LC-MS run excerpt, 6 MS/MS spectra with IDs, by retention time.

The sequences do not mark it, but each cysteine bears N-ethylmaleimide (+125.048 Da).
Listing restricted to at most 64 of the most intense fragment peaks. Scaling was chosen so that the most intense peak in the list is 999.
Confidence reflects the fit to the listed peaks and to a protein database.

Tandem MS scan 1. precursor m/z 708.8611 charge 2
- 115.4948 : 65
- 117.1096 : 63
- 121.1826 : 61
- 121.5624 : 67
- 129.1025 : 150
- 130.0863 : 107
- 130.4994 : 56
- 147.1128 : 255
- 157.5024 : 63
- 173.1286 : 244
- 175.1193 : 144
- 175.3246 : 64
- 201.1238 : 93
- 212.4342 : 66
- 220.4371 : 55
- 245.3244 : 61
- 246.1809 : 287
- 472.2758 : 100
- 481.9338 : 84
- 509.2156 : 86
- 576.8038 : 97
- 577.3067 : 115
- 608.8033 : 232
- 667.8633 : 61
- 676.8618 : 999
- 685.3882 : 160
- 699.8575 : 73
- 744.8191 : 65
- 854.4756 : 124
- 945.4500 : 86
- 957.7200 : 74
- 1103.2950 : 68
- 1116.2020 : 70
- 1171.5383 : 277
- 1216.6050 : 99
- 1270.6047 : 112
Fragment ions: 147.1128 y_1; 246.1809 y_2; 472.2758 y_4; 854.4756 y_7; 1216.6050 y_10; 608.8033 y_10^2; 201.1238 b_2; 945.4500 b_8; 1171.5383 b_10; 1270.6047 b_11; 129.1025 y_1-H2O; 130.0863 y_1-NH3; 576.8038 y_10-CH4SO^2; 173.1286 a_2; 676.8618 prec-CH4SO^2; 699.8575 prec-H2O^2; 577.3067 y_10-CH4SO^2 M+1
Proposed sequence: SISQM[Oxidation]PREPEVK - 90%
Mass error: -0.2 ppm
Precursor neutral mass: 1415.708 Da

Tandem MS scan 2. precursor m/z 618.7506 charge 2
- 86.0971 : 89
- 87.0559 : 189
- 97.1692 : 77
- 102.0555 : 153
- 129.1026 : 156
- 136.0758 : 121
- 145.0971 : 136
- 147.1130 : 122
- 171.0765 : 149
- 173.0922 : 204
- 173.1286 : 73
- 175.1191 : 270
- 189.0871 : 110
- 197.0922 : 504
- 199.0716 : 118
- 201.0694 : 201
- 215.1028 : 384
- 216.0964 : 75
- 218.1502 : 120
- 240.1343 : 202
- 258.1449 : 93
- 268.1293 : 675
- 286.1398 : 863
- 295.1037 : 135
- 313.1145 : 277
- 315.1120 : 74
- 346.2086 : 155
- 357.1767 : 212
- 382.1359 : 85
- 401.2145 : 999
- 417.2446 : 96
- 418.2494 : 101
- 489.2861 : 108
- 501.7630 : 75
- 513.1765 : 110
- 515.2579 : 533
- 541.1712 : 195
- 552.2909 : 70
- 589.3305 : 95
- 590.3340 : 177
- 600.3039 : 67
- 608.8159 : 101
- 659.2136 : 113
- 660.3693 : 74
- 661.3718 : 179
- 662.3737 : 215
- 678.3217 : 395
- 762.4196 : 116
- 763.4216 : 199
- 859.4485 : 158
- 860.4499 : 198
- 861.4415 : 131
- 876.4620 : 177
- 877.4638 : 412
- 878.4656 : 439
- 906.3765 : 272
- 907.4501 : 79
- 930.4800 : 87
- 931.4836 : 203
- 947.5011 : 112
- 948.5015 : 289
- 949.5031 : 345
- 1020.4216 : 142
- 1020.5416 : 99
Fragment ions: 175.1191 y_1; 401.2145 y_3; 515.2579 y_4; 678.3217 y_5; 906.3765 y_6; 1020.4216 y_7; 199.0716 b_2-H2O; 313.1145 b_3-H2O; 541.1712 b_4-H2O; 102.0555 a_1; 189.0871 a_2; 87.0559 immonium N; 136.0758 immonium Y
Proposed sequence: ESNCYNPER - 99%
Mass error: -0.9 ppm
Precursor neutral mass: 1235.487 Da

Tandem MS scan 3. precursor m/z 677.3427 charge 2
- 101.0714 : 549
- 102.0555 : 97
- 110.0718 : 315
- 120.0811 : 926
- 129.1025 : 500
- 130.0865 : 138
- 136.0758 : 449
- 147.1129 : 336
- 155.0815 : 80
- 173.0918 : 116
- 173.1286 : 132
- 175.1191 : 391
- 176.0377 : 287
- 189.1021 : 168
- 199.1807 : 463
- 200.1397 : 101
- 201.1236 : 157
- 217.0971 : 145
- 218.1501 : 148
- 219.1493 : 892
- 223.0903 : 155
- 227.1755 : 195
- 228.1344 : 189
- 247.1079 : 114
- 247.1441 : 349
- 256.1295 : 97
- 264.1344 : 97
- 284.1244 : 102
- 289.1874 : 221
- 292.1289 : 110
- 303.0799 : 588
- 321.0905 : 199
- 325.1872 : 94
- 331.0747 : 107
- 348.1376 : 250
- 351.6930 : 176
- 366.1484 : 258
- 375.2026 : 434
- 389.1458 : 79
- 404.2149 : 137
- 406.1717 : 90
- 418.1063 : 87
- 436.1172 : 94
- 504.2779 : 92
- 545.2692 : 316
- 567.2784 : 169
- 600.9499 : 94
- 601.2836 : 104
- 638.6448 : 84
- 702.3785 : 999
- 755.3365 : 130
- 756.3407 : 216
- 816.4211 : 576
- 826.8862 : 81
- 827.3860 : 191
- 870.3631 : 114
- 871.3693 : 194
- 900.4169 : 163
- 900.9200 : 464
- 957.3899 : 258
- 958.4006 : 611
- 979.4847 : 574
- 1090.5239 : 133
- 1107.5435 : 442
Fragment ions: 175.1191 y_1; 504.2779 y_4; 702.3785 y_6; 351.6930 y_6^2; 816.4211 y_7; 979.4847 y_8; 1107.5435 y_9; 247.1441 b_2; 375.2026 b_3; 1090.5239 y_9-NH3; 545.2692 y_9-H2O^2; 219.1493 a_2; 173.1286 int SL-CO; 200.1397 int VQ-CO; 201.1236 int SL; 228.1344 int VQ; 264.1344 int QY-CO; 292.1289 int QY; 406.1717 int QYN; 101.0714 immonium Q; 102.0555 immonium E; 120.0811 immonium F; 136.0758 immonium Y
Proposed sequence: FVQYNPTSLER - 99%
Mass error: -1.2 ppm
Precursor neutral mass: 1352.671 Da

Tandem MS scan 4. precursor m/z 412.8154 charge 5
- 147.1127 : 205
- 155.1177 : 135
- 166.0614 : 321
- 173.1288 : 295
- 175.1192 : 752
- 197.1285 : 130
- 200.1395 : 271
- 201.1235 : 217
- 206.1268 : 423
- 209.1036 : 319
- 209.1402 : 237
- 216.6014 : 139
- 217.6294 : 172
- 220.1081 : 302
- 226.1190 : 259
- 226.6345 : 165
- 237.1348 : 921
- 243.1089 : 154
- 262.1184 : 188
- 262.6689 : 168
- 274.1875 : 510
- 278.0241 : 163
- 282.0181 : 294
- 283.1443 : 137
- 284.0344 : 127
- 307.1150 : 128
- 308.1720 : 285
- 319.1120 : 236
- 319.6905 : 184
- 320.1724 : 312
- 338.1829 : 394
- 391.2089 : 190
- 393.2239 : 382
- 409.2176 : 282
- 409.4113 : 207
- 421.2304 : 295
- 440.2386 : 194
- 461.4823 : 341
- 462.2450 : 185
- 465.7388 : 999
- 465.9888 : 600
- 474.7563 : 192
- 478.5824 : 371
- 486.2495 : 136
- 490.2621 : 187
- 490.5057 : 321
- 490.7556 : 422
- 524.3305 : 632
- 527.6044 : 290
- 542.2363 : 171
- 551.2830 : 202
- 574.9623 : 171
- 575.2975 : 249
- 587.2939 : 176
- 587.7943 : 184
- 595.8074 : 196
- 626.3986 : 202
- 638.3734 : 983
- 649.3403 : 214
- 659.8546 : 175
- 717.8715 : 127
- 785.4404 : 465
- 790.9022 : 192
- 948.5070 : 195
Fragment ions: 175.1192 y_1; 274.1875 y_2; 206.1268 y_3^2; 524.3305 y_4; 262.6689 y_4^2; 638.3734 y_5; 319.6905 y_5^2; 785.4404 y_6; 393.2239 y_6^2; 948.5070 y_7; 474.7563 y_7^2; 595.8074 y_10^2; 659.8546 y_11^2; 440.2386 y_11^3; 478.5824 y_12^3; 790.9022 y_13^2; 527.6044 y_13^3; 551.2830 y_14^3; 574.9623 y_15^3; 201.1235 b_2; 338.1829 b_3; 409.2176 b_4; 587.2939 y_10-NH3^2; 320.1724 b_3-H2O; 391.2089 b_4-H2O; 462.2450 b_5-H2O; 173.1288 a_2; 409.4113 prec-NH3^5; 209.1036 int HA; 209.1402 int VH-CO; 237.1348 int VH; 243.1089 int GGQ; 262.1184 int FN; 308.1720 int VHA; 575.2975 y_15^3 M+1; 587.7943 y_10-NH3^2 M+1
Proposed sequence: TVHAAFDKGGQYFNIHVR - 99%
Mass error: +0.9 ppm
Precursor neutral mass: 2059.041 Da

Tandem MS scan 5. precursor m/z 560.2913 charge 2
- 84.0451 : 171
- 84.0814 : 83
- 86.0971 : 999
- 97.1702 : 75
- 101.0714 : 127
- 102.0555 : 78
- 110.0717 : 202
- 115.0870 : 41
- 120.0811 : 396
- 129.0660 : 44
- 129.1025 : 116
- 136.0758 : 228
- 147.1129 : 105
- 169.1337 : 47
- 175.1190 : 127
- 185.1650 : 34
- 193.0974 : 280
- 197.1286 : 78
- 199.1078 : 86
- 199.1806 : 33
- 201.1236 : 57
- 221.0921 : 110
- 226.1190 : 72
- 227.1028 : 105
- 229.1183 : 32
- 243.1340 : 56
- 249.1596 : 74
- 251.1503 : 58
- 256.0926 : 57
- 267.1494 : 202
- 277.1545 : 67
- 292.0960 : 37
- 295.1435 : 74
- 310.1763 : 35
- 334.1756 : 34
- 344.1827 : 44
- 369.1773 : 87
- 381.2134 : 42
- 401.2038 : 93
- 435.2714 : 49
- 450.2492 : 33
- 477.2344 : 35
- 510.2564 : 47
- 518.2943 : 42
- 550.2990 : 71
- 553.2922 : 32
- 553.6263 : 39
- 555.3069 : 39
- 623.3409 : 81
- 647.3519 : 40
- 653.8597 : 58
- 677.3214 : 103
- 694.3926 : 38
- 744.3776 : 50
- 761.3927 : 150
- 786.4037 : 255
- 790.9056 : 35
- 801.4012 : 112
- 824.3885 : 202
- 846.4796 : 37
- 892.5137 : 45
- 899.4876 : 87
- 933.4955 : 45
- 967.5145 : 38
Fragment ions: 147.1129 y_1; 310.1763 y_2; 381.2134 y_3; 510.2564 y_4; 623.3409 y_5; 786.4037 y_6; 899.4876 y_7; 450.2492 y_7^2; 221.0921 b_2; 334.1756 b_3; 129.1025 y_1-H2O; 193.0974 a_2; 477.2344 int YLEA; 84.0451 immonium E-H2O; 84.0814 immonium K-NH3; 86.0971 immonium L/I; 102.0555 immonium E; 136.0758 immonium Y
Proposed sequence: GYIYLEAYK - 99%
Mass error: +2.9 ppm
Precursor neutral mass: 1118.568 Da

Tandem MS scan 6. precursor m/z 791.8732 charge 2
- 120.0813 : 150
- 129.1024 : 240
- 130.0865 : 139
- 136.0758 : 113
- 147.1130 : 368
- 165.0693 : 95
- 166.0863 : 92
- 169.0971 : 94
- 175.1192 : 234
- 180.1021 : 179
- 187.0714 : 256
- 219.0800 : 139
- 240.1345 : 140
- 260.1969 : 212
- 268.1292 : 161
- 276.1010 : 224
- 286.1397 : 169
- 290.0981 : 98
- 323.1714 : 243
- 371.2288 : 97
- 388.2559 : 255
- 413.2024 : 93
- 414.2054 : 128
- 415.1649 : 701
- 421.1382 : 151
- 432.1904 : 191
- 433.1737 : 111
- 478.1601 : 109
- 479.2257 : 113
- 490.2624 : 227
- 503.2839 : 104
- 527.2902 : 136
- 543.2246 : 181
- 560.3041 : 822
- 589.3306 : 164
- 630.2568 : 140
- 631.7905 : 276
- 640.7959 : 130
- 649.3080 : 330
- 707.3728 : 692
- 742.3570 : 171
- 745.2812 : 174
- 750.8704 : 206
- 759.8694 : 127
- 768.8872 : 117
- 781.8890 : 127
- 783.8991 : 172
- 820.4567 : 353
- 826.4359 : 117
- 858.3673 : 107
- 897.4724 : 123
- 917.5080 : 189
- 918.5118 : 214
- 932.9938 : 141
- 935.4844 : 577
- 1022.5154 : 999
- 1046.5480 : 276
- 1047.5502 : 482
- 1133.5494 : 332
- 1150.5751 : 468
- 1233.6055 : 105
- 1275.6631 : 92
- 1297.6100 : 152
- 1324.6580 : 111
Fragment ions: 147.1130 y_1; 260.1969 y_2; 388.2559 y_3; 503.2839 y_4; 560.3041 y_5; 707.3728 y_6; 820.4567 y_7; 935.4844 y_8; 1022.5154 y_9; 1150.5751 y_10; 1297.6100 y_11; 649.3080 y_11^2; 187.0714 b_2; 286.1397 b_3; 433.1737 b_4; 129.1024 y_1-H2O; 130.0865 y_1-NH3; 371.2288 y_3-NH3; 1133.5494 y_10-NH3; 1233.6055 y_11-CH4SO; 640.7959 y_11-NH3^2; 268.1292 b_3-H2O; 415.1649 b_4-H2O; 543.2246 b_5-H2O; 630.2568 b_6-H2O; 745.2812 b_7-H2O; 858.3673 b_8-H2O; 276.1010 int M[Oxidation]Q; 432.1904 int GVM[Oxidation]Q; 478.1601 int M[Oxidation]QSD; 120.0813 immonium F
Proposed sequence: EGVM[Oxidation]QSDLFGDQLK - 99%
Mass error: -1.7 ppm
Precursor neutral mass: 1581.732 Da
Likely interfering peptide: MSSDIETNIVSVER [z=2] - 175.1192 y_1; 219.0800 b_2; 421.1382 b_4; 490.2624 y_4; 589.3306 y_5; 917.5080 y_8; 1046.5480 y_9

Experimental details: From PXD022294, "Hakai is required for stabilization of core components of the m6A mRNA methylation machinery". The sample derives from Drosophila melanogaster. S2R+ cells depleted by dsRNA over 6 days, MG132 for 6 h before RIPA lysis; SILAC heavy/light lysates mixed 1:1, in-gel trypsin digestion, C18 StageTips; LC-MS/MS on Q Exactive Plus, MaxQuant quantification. Recorded for this sample: strain: S2R+; material: cells; genotype: control knockdown (lacZ dsRNA). The proteins had been digested by trypsin. The spectra come from Q Exactive Plus, and fragmentation was by HCD.